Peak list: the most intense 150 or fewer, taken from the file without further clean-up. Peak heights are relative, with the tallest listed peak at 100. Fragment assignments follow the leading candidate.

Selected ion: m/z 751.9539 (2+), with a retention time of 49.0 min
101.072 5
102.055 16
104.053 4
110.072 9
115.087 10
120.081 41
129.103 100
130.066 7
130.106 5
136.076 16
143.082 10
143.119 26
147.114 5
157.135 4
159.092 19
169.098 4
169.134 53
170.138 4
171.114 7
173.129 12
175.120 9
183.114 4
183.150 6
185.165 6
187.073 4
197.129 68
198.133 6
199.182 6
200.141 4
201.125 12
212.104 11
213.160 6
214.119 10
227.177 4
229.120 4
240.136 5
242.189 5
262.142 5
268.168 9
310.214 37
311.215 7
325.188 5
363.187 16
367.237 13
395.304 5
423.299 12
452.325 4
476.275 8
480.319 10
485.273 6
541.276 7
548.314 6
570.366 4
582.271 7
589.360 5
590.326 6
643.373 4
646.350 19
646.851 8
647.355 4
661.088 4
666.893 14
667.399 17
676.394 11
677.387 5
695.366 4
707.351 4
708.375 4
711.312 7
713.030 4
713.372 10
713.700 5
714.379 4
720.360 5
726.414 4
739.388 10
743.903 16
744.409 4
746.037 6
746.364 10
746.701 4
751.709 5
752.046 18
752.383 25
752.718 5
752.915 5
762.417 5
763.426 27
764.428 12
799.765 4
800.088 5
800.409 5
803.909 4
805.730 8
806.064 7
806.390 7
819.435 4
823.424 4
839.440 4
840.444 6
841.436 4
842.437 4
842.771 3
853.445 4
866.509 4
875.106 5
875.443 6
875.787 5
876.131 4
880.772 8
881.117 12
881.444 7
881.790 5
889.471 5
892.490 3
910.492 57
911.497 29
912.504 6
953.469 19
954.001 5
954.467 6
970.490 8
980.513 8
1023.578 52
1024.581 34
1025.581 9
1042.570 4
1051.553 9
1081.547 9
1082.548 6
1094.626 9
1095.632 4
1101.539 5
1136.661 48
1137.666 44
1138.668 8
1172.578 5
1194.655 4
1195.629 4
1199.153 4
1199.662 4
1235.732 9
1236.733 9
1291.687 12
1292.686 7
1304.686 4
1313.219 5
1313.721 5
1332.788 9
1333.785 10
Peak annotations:
| m/z | ion |
|---|---|
| 147.11 | y1 +K |
| 262.14 | y2 +D |
| 363.19 | y3 +T |
| 476.28 | y4 +I |
| 589.36 | y5 +L |
| 676.39 | y6 +S |
| 763.43 | y7 +S |
| 910.49 | y8 +F |
| 1023.58 | y9 +L |
| 1136.66 | y10 +I |
| 1235.73 | y11 +V |
| 1332.79 | y12 +P |
| 666.89 | y12(2+) |
| 171.11 | b2 +GI |
| 268.17 | b3 +P |
| 367.24 | b4 +V |
| 480.32 | b5 +I |
| 129.10 | y1-18 |
| 892.49 | y8-18 |
| 143.12 | a2 |
| 452.33 | a5 |
| 310.21 | IPV internal |
| 423.30 | IPVI internal |
| 570.37 | PVILF internal |
| 120.08 | imm(F) |
| 130.11 | y1-18 M+1 |
| 311.22 | IPV internal M+1 |
| 667.40 | y12(2+) M+1 |
| 764.43 | y7 M+1 |
| 911.50 | y8 M+1 |
| 912.50 | y8 M+2 |
| 1024.58 | y9 M+1 |
| 1025.58 | y9 M+2 |
| 1137.67 | y10 M+1 |
| 1138.67 | y10 M+2 |
| 1236.73 | y11 M+1 |
| 1333.79 | y12 M+1 |
Candidate sequences:
* GIPVILFSSLITDK	almost certain
Elemental formula: C71H119N15O20; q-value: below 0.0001; Source protein: Chemotaxis protein CheV (cheV-1, Q72G07); Protein's organism: Nitratidesulfovibrio vulgaris; Order not fixed by the main ion series: G1-I2

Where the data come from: Organisms in this study: Nitratidesulfovibrio vulgaris str. Hildenborough and Methanococcus maripaludis S2. Recorded for this sample: material: whole cells; medium: CCMA medium, anaerobic, 37 °C; time: stationary phase. The digesting enzyme was trypsin. The peptide ions were fragmented by HCD; the mass spectrometer was Orbitrap Exploris 480.